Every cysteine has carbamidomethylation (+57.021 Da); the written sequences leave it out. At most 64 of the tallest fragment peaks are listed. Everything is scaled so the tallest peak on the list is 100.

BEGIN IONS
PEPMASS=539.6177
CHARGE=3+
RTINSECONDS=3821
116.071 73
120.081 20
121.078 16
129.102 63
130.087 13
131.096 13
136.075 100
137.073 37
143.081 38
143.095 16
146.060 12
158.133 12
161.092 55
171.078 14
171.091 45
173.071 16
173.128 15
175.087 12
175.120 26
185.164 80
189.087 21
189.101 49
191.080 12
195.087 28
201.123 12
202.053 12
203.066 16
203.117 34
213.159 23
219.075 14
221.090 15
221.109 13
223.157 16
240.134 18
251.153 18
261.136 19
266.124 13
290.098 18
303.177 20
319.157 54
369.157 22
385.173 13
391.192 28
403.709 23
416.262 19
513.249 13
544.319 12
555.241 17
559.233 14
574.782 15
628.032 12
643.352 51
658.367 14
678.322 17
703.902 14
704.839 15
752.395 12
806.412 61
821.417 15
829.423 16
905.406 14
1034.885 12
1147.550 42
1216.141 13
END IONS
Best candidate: IVEKPDNYNQIQR (confidence 0.99)
Mods: none | Cleavages seen: 9 of 12 | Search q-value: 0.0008 | From protein: Light-independent protochlorophyllide reductase subunit N (chlN, Q6YXP4) | Protein positions: 384-396 | Species: Physcomitrium patens | Measured neutral mass: 1615.831 Da | Order taken from the database: E3-K4, P5-N7
Fragment matches:
- 175.120: y1
- 303.177: y2
- 416.262: y3
- 544.319: y4
- 658.367: y5
- 821.417: y6
- 1147.550: y9
- 752.395: y12++
- 213.159: b2
- 185.164: a2
- 136.075: imm Y

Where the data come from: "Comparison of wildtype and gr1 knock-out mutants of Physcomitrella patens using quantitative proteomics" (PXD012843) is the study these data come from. Sample source (organism): Physcomitrium patens. 15N metabolic labelling of protonema, mill homogenisation, SDS extraction, FASP tryptic digestion; nanoLC C18 50 cm gradient on Q Exactive Plus, positive mode, top-12 HCD data-dependent acquisition. Sample conditions: material: protonema; treatment: low light; mixed genotypes: wild type background (plastid roGFP2 sensor line) and gr1 knockout. Enzyme: trypsin. Fragment ions were generated by HCD.